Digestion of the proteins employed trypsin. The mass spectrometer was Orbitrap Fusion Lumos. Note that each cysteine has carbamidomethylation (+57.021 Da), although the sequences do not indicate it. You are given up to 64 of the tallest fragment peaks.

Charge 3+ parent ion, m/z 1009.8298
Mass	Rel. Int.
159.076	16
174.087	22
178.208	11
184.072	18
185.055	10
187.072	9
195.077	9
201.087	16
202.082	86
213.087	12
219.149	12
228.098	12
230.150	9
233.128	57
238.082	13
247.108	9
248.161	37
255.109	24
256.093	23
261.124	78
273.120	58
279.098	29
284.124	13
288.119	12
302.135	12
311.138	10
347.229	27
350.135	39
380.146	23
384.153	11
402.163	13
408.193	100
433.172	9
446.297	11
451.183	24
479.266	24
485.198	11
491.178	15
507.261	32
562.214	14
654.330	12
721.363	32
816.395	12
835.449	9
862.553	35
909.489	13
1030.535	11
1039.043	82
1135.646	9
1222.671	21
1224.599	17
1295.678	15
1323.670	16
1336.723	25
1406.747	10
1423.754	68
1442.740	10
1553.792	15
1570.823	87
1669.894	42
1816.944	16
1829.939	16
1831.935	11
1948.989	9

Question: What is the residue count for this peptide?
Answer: Peptide length = 27 residues.

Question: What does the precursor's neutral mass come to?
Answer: From (m/z − 1.00728) × 3 we get 3026.468 Da.

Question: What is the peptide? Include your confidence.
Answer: NSAETYDAVPYFVFSNSTGDRLFVVTK, probability 99%

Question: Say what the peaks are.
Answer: y2 (248.161); y3 (347.229); y4 (446.297); y7 (862.553); y10 (1135.646); y11 (1222.671); y12 (1336.723); y13 (1423.754); y14 (1570.823); y15 (1669.894); y15^2+ (835.449); y18^2+ (1039.043); b2 (202.082); b3 (273.120); b4 (402.163); y2-18 (230.150); y14-17 (1553.792); y18-17^2+ (1030.535); b2-18 (184.072); b2-17 (185.055); b3-18 (255.109); b3-17 (256.093); b4-18 (384.153); b5-18 (485.198); a2 (174.087); int. SA (159.076); int. DA (187.072); int. AE (201.087); int. PY-28 (233.128); int. PY (261.124); int. YD (279.098); int. AET-18 (284.124); int. SAE (288.119); int. AET (302.135); int. YF (311.138); int. YDA (350.135); int. TYD (380.146); int. PYF (408.193); int. TYDA (451.183); int. VPYF (507.261); int. PYFVF (654.330)

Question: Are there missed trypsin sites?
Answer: Yes, 1; the enzyme did not cut after R21.

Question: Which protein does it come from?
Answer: Hypothetical lipoprotein (Fjoh_1394, A5FK45), residues 314 to 340.

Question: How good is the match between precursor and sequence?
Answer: Calculated m/z: 1009.8293; error: +0.5 ppm.

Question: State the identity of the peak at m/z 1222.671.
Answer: mz=1222.671; ion=y11; description=the last 11 residues (STGDRLFVVTK), charge 1+